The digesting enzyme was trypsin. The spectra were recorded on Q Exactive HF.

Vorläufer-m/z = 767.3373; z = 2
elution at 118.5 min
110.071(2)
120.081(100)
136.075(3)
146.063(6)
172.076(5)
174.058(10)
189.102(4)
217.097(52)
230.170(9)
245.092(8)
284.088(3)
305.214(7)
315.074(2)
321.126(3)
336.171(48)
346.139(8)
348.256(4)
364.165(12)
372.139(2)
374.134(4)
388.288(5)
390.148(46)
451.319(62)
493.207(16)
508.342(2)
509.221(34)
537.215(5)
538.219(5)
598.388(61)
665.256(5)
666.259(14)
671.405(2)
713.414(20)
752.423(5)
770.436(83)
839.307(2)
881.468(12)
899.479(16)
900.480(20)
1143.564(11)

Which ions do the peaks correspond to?
y1: 451.319
y2: 598.388
y3: 713.414
y4: 770.436
y5: 899.479
b1: 174.058
b2: 321.126
y4-H2O: 752.423
y5-H2O: 881.468
b3-H3PO4: 390.148
b4-H3PO4: 537.215
b5-H3PO4: 666.259
a1: 146.063
internal FS(+79.97): 315.074
Imm-F: 120.081
cleaved tag: 305.214

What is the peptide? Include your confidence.
(+42.01)-MFS(+79.97)FEGDFK(+304.21)
Chance of being right: 99%
Could also be: none in contention

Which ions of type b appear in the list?
b1 and b2.

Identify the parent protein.
Ubiquitin-protein ligase E3C (Ube3c, D3ZHB7), residues 1 to 9.

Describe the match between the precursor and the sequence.
The theoretical m/z is 767.3364, which gives an error of +1.1 ppm.

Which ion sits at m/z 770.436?
The signal at m/z 770.436 is annotated y4: the last 4 residues (GDFK), charge 1+.